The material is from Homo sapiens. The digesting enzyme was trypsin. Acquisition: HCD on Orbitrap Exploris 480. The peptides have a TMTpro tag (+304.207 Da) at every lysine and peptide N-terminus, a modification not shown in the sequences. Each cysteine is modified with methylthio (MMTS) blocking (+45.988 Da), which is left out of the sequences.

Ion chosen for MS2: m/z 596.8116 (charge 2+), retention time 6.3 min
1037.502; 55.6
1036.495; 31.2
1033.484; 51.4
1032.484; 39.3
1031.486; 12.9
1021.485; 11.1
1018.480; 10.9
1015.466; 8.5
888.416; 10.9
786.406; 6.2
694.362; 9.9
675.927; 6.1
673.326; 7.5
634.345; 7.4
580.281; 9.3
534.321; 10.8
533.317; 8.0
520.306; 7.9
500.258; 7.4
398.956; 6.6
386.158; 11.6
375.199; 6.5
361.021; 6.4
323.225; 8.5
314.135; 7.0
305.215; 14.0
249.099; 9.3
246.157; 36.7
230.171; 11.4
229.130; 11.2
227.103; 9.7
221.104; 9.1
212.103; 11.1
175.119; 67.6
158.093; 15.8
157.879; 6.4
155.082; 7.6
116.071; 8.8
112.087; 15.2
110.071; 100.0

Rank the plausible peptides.
SQNSPEAR
How sure: 99%

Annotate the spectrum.
R-NH3 immonium = 112.087 | y1-NH3 = 158.093 | y1 = 175.119 | y2-NH3 = 229.130 | y2 = 246.157 | cleaved tag = 305.215 | SPE internal = 314.135 | y3 = 375.199 | b2 = 520.306 | b3 = 634.345 | y6 = 673.326

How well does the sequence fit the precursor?
Computed m/z 596.8157, giving -6.9 ppm error.